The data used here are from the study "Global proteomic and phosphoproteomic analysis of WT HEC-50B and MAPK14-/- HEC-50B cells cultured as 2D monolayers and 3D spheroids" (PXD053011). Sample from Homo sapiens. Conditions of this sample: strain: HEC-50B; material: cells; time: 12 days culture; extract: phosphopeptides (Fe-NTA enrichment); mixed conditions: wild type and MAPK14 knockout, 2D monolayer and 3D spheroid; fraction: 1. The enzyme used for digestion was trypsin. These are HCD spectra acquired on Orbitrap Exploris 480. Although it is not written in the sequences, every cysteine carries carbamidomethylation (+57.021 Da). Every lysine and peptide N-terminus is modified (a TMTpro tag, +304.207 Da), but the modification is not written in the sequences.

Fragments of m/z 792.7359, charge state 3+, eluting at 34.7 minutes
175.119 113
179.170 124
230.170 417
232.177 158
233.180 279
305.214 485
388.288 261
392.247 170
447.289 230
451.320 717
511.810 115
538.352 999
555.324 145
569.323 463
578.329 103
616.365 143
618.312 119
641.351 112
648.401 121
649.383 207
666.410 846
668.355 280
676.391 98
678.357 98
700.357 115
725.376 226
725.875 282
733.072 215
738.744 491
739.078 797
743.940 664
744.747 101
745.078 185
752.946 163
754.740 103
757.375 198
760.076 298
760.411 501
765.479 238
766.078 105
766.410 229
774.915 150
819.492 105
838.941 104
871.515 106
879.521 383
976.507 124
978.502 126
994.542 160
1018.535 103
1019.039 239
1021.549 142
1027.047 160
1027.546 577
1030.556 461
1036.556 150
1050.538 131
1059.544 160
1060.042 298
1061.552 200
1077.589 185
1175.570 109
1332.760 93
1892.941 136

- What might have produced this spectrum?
  SKS(+79.97)EDM(+15.99)DNVQSK [0.95]

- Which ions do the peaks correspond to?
  tag ion 305.214, b1 392.247, b3-98^2 447.289, y1 451.320, b4-98^2 511.810, y2 538.352, b5-98^2 569.323, b5^2 618.312, y3-18 648.401, y3-17 649.383, y3 666.410, b7-98^2 700.357, b8-98^2 757.375, prec-98^3 760.076, prec-98^3 13C 760.411, y4 765.479, y5 879.521, y6 994.542, y7-64 1077.589

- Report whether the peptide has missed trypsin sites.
  Missed sites: 1, after K2.

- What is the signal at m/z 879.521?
  That peak, m/z 879.521, is y5: the last 5 residues (NVQSK), charge 1+.

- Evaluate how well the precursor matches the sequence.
  Error in ppm: -0.1 (calculated m/z 792.7360).